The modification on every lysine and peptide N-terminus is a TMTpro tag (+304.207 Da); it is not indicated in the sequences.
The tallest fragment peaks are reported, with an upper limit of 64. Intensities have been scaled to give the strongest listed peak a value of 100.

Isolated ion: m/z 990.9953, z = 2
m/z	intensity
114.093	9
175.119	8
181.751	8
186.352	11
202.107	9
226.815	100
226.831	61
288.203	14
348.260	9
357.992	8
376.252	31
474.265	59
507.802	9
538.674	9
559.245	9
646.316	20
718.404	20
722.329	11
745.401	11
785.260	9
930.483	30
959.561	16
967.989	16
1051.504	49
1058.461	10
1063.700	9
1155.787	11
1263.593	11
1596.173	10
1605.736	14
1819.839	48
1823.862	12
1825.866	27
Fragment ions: 175.12 -> y1 +R; 288.20 -> y2 +L; 474.27 -> y4 +GE; 646.32 -> y6 +GD; 1051.50 -> y9 +LYE; 1263.59 -> y11 +PD; 1605.74 -> y14 +LS[Formyl]N; 376.25 -> b1 +A; 718.40 -> b4 +LS[Formyl]N; 930.48 -> b6 +PD; 348.26 -> a1
Possible peptides:
  ALS[Formyl]NPDLYEGDGELR (probable, 85%)
Formula: C79[13C]7H134N20[15N]2O31
Backbone bonds with an ion: 7 of 14
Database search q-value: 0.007
Order not shown by the fragments: L2-N4, P5-D6, L7-E9, G10-D11, G12-E13

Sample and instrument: Digestion: trypsin. For these measurements the instrument was Orbitrap Fusion Lumos.